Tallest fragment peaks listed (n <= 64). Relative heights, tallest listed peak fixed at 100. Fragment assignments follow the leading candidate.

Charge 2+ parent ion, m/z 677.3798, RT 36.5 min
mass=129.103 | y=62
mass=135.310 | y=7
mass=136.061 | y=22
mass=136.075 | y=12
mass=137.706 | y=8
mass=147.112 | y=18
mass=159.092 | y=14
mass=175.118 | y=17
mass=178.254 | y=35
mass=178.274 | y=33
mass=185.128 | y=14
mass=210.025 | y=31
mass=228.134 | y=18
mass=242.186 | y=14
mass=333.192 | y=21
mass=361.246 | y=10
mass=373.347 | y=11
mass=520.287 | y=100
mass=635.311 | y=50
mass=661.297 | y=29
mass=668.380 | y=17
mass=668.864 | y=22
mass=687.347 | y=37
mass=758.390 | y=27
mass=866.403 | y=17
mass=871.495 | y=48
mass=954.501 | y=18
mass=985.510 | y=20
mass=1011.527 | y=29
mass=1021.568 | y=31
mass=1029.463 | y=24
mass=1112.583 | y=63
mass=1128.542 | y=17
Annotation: 147.11 [y1 +K], 333.19 [y2 +W], 687.35 [y5 +PQE], 758.39 [y6 +A], 954.50 [y8 +PV], 1011.53 [y9 +G], 1112.58 [y10 +T], 242.19 [b2 +KL], 1021.57 [b10], 129.10 [y1-H2O], 668.38 [p-H2O++], 668.86 [p-NH3++], 159.09 [immonium W]
Plausible peptides:
1. KLTGPVAPQEWK	high, 99%
Formula: C63H100N16O17; Bond coverage: 7 of 11; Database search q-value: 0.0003; Species: Mus musculus; Residues the ladder does not order: K1-L2, P5-V6, P8-E10

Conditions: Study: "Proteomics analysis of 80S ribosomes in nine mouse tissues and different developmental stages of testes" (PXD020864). Origin (species): Mus musculus. Sample conditions: material: liver; time: adult; extract: 80S ribosome (monosome) proteins. Digestion of the proteins employed trypsin. Recorded with HCD fragmentation (instrument: Orbitrap Fusion Lumos).